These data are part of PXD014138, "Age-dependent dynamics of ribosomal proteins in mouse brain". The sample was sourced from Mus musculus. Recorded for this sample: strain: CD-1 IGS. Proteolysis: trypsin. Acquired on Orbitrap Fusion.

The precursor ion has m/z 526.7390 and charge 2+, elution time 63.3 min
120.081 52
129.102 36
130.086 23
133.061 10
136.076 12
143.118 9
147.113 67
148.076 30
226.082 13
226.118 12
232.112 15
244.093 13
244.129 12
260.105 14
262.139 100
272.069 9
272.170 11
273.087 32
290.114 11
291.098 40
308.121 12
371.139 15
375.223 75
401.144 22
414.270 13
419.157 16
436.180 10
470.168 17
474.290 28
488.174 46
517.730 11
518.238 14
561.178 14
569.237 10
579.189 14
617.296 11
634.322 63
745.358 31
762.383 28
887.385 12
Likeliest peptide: [+27.9949]-FDQC[+57.0215]VLDK
Reliability: fairly confident, 90%
Modified residues: formylation on the N-terminus and carbamidomethylation on C4
Formula: C45H69N11O16S
Calculated mass: 1051.4644 Da
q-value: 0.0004
Measured neutral mass: 1051.463 Da
Residues the ladder does not order: F1-D2
Peak labels:
F immonium 120.081
y1-H2O 129.102
y1-NH3 130.086
y1 147.113
a1 148.076
internal-C[+57.0215]V-CO 232.112
internal-DQ 244.093
y2-H2O 244.129
internal-C[+57.0215]V 260.105
y2 262.139
b2-H2O 273.087
b2 291.098
y3 375.223
b3-H2O 401.144
b3 419.157
y4 474.290
precursor-H2O²⁺ 517.730
b4-H2O 561.178
b4 579.189
y5-NH3 617.296
y5 634.322
y6-NH3 745.358
y6 762.383